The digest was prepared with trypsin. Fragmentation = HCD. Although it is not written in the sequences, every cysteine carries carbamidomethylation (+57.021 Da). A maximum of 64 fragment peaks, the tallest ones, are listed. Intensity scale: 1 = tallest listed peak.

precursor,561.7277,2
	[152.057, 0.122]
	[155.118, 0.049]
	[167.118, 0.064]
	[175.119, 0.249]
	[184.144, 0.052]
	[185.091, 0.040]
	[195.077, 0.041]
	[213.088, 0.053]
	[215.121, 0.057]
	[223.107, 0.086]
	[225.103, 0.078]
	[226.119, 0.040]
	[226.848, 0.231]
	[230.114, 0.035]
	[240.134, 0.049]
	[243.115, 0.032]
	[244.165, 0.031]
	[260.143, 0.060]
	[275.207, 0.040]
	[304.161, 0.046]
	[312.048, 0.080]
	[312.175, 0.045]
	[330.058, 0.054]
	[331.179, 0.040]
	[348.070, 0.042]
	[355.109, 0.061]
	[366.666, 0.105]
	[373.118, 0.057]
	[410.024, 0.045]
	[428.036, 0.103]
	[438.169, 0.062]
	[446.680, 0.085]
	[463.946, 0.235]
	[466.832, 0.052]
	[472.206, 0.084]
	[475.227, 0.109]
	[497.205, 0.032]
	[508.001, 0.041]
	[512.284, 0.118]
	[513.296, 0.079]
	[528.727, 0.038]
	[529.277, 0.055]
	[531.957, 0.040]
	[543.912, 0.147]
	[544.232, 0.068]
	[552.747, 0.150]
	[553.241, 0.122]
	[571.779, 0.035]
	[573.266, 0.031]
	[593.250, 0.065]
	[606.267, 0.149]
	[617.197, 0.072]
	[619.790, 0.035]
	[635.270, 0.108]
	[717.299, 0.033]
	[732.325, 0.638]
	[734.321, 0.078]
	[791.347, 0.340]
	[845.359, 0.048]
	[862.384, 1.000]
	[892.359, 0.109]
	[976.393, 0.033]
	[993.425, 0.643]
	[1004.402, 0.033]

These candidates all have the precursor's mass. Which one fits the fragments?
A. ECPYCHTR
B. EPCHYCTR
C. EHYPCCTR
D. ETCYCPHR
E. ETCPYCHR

E (ETCPYCHR).

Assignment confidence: 0.99
Peaks accounted for: 732.325 is y5, 175.119 is y1, 892.359 is y6, 635.270 is y4, 366.666 is y5 2+, 446.680 is y6 2+, 472.206 is y3, 438.169 is y6-NH3 2+, 373.118 is b3-H2O, 213.088 is b2-H2O, 312.175 is y2, 497.205 is y7 2+
Likely co-fragmented peptide: KMAGQMGNER, charge 2, m/z 561.26; its peaks: 260.143 is b2, 304.161 is y2, 331.179 is b3, 475.227 is y4, 606.267 is y5, 734.321 is y6, 791.347 is y7, 862.384 is y8, 993.425 is y9